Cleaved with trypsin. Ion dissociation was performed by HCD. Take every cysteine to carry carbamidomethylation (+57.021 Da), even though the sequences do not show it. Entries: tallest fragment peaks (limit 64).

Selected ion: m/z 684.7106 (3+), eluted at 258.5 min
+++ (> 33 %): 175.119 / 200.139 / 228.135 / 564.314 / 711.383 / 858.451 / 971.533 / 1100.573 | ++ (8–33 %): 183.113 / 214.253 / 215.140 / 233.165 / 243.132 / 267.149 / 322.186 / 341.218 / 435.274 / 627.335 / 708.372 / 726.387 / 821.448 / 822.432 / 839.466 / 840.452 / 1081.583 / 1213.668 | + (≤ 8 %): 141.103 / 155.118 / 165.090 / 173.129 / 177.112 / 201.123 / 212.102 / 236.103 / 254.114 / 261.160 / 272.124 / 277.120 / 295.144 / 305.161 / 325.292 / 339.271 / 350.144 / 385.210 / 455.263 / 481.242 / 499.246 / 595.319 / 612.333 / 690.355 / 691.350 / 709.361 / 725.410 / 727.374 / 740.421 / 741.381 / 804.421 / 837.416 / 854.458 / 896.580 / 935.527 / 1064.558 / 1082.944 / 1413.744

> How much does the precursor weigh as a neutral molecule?
2051.110 Da, i.e. (m/z − 1.00728) × 3.

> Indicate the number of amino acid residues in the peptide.
A total of 17 residues.

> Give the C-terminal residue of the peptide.
Arginine (R)

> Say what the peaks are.
173.129 int SL-CO; 175.119 y1+; 183.113 int SL-H2O; 200.139 a2+; 201.123 int SL; 212.102 int NP; 215.140 int LE-CO; 228.135 b2+; 233.165 int LF-CO; 243.132 int LE; 254.114 int PSS-H2O; 261.160 int LF; 267.149 int FF-CO; 272.124 int PSS; 277.120 int FE; 295.144 int FF; 305.161 y2-NH3+; 322.186 y2+; 341.218 b3+; 385.210 int PSSL; 435.274 y3+; 455.263 b4+; 564.314 y4+; 627.335 int PSSLLE; 708.372 b7-H2O+; 709.361 b7-NH3+; 711.383 y5+; 726.387 b7+; 821.448 b8-H2O+; 822.432 b8-NH3+; 839.466 b8+; 840.452 y6-H2O+; 858.451 y6+; 935.527 b9-NH3+; 971.533 y7+; 1064.558 b10-NH3+; 1081.583 b10+; 1100.573 y8+; 1213.668 y9+

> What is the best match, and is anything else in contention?
* NLINPSSLLELFFELFR (almost certain)

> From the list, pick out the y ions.
y1, y2, y3, y4, y5, y6, y7, y8 and y9.

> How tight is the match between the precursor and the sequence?
Expected m/z 684.7103; deviation +0.4 ppm.